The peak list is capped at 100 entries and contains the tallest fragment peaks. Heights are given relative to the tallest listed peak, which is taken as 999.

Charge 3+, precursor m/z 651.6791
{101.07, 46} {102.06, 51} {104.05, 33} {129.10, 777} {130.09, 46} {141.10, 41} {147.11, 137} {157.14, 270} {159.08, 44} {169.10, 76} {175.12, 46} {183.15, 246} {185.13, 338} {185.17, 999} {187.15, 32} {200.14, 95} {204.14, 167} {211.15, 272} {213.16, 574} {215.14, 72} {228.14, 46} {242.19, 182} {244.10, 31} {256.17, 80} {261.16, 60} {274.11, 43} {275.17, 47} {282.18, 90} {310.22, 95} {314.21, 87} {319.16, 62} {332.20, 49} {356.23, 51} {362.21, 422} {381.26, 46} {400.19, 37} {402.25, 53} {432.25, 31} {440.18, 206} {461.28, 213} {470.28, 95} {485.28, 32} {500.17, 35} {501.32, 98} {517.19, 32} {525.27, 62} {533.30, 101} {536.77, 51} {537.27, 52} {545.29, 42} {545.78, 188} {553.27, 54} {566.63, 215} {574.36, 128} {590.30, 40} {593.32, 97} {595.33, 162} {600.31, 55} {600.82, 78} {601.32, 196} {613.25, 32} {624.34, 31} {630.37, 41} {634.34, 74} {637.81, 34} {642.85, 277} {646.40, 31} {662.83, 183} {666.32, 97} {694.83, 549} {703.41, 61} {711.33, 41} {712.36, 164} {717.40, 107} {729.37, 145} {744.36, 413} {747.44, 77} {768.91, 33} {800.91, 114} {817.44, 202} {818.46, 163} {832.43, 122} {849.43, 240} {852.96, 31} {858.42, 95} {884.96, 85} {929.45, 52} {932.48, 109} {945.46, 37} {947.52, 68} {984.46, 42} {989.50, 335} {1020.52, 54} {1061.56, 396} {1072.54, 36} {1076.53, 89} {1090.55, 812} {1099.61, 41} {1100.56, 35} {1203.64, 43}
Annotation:
* 101.07 = immonium Q
* 104.05 = immonium M
* 129.10 = y1-H2O
* 130.09 = y1-NH3
* 147.11 = y1
* 157.14 = a2
* 185.13 = b2
* 204.14 = y2
* 256.17 = b3
* 261.16 = y3
* 282.18 = internal-IAP
* 310.22 = internal-PLV
* 332.20 = y4
* 566.63 = y19^3
* 590.30 = y20^3
* 637.81 = y14^2
* 662.83 = y16-CH4SO^2
* 666.32 = y15^2
* 694.83 = y16^2
* 712.36 = y17-CH4SO^2
* 744.36 = y17^2
* 768.91 = y18-CH4SO^2
* 800.91 = y18^2
* 849.43 = y19^2
* 884.96 = y20^2
Shortlist: {"AIAPLVGGGGGGRPDM(+15.99)AQAGGK": "very strong"}
Molecular formula: C81H137N27O27S | Bond coverage: 11 of 21 | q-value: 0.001 | Protein match: Alanine--tRNA ligase (alaS, A0A7Z8CXM3) | Precursor neutral mass: 1952.015 Da
Likely also present: VLTGDNEIVSQK (2+, m/z 651.86): b2 213.16, y2 275.17, b3 314.21, y3 362.21, y4 461.28, y5 574.36, b6 600.31, y6 703.41, y8 932.48, y9 989.50, y10 1090.55, y11 1203.64

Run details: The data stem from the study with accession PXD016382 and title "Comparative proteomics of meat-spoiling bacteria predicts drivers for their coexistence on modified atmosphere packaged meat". Sample details: material: bacterial cells; medium: meat simulation medium; time: exponential growth phase. The digesting enzyme was trypsin. Precursors were fragmented using HCD; instrument: Q Exactive HF-X.